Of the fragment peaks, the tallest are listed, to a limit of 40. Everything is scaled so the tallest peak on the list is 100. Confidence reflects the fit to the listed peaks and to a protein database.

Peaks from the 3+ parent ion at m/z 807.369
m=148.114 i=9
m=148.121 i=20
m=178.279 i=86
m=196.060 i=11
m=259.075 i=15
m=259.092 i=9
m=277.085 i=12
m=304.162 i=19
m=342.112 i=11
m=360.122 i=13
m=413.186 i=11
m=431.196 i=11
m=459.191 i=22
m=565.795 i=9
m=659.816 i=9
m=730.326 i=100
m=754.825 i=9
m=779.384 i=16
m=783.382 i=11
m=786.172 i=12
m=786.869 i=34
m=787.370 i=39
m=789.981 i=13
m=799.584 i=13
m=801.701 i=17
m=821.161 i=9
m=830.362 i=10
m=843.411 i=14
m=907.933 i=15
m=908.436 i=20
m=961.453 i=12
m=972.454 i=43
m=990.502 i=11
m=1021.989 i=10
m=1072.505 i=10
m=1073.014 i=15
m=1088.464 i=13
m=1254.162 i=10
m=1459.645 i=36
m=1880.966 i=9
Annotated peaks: 259.075 [b2-18], 259.092 [internal-EE], 277.085 [b2], 304.162 [y2], 360.122 [b3-18], 459.191 [b4-18], 730.326 [y13^2], 786.869 [y14^2], 787.370 [y14^2+i], 801.701 [precursor-17^3], 830.362 [b7-18], 843.411 [y15^2], 907.933 [y16^2], 908.436 [y16^2+i], 961.453 [b8], 972.454 [y17^2], 1021.989 [y18^2], 1072.505 [y19^2], 1073.014 [y19^2+i], 1459.645 [y13]
Peptide matches: {"EM[Oxidation]TVEELLPGAFSSEDLHDER": "90%"}
Calculated monoisotopic mass: 2419.0849 Da
Share of listed intensity explained: 60%
Backbone bonds with an ion: 8 of 20
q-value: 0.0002
Precursor neutral mass: 2419.085 Da
Residues the ladder does not order: E1-M2, P9-D19, E20-R21

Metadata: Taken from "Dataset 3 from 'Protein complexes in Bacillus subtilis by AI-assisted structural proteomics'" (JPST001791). The sample is from Bacillus subtilis subsp. subtilis str. 168. Sample conditions: strain: 168; material: cells, soluble proteome; treatment: in-cell crosslinking with DSSO; extract: crosslinked peptides enriched by cation exchange and size exclusion chromatography. Protein digestion was performed with trypsin. The mass spectrometer was Orbitrap Fusion Lumos.